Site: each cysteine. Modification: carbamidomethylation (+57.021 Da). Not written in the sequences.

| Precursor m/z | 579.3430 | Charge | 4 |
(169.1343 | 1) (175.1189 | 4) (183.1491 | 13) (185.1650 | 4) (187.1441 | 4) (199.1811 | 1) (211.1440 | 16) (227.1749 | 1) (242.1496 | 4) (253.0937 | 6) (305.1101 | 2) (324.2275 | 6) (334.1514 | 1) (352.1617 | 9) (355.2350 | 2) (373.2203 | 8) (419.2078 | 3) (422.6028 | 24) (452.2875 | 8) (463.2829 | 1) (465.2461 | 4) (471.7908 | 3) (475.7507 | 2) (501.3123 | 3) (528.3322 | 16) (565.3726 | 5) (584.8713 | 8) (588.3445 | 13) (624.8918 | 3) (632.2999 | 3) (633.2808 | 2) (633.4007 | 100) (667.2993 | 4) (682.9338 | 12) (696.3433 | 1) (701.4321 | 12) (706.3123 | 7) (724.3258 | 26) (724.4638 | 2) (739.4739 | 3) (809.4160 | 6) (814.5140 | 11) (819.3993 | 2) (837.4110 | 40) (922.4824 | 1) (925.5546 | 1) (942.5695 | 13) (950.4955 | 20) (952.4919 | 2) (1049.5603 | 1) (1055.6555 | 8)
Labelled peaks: {"633.4007": "y11 2+", "837.4110": "b8", "724.3258": "b7", "422.6028": "y11 3+", "950.4955": "b9", "528.3322": "y9 2+", "211.1440": "internal PL", "942.5695": "y8", "183.1491": "internal PL-CO", "588.3445": "y5", "701.4321": "y6", "682.9338": "y12 2+", "814.5140": "y7", "352.1617": "b3", "1055.6555": "y9", "452.2875": "internal PLLQ", "584.8713": "y10 2+", "373.2203": "y3", "706.3123": "b7-H2O", "253.0937": "b2", "809.4160": "a8", "324.2275": "internal PLL", "565.3726": "internal PLLQI", "242.1496": "internal LQ", "465.2461": "b4", "667.2993": "b6", "175.1189": "y1", "501.3123": "y4", "419.2078": "b8 2+", "471.7908": "y8 2+", "624.8918": "y11-NH3 2+", "739.4739": "y13 2+", "475.7507": "b9 2+", "819.3993": "b8-H2O", "355.2350": "internal LLQ", "227.1749": "internal IL", "925.5546": "y17 2+", "334.1514": "b6 2+", "1049.5603": "b10", "463.2829": "y8-NH3 2+", "199.1811": "internal IL-CO"}
Putative peptide: DHVLDSGILVPLLQILSKPTR (0.99)
Mods: none
Precursor error: +0.4 ppm
Explained intensity: 95%
Backbone bonds with an ion: 17 of 20
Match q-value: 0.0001
Protein: Importin subunit alpha (PSYICH_LOCUS14783, A0A9P0GI08)
Residues: 193-213
Precursor neutral mass: 2313.343 Da
Stretches of unproven order: D1-H2, D5-S6, P19-T20

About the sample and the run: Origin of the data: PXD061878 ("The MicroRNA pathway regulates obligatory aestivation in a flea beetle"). Taxon: Psylliodes chrysocephalus. Recorded for this sample: material: whole body, adult females (pool of 4). Digest: trypsin. Which instrument and fragmentation? Q Exactive and HCD.